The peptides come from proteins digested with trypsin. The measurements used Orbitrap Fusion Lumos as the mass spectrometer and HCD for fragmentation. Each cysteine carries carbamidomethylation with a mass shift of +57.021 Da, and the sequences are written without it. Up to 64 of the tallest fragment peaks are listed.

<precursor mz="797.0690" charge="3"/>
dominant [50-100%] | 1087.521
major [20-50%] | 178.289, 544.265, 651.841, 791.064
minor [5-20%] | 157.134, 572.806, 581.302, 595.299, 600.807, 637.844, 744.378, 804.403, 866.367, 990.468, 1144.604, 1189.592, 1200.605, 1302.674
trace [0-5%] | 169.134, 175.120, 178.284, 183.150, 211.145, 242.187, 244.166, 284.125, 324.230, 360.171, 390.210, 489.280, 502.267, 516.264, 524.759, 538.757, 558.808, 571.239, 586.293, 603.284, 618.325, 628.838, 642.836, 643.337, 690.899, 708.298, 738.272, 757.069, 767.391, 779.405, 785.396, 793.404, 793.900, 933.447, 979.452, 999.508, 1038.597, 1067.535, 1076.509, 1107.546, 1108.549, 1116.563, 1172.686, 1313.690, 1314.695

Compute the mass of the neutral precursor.
The neutral mass is 2388.185 Da, from (m/z − 1.00728) × 3.

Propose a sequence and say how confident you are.
ASPHDDDKPILLPGEWEVNTR (prob. 99%)

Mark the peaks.
1087.521 y_9, 544.265 y_9++, 651.841 b_12++, 791.064 prec-H2O+++, 1302.674 b_12, 744.378 y_19+++, 595.299 b_11++, 990.468 y_8, 1200.605 y_10, 804.403 y_6, 1189.592 b_11, 866.367 b_8, 600.807 y_10++, 183.150 internal-PI-CO, 538.757 b_10++, 1314.695 y_11 M+1, 643.337 b_12-H2O++ M+1, 489.280 y_4, 1313.690 y_11, 933.447 y_7, 642.836 b_12-H2O++, 1076.509 b_10, 211.145 internal-PI, 324.230 internal-PIL, 618.325 y_5, 738.272 b_7, 793.900 b_15++ M+1, 284.125 internal-PGE, 586.293 b_11-H2O++, 1107.546 y_19-NH3++, 175.120 y_1, 1067.535 y_18++, 793.404 b_15++, 708.298 internal-PHDDDK, 390.210 y_3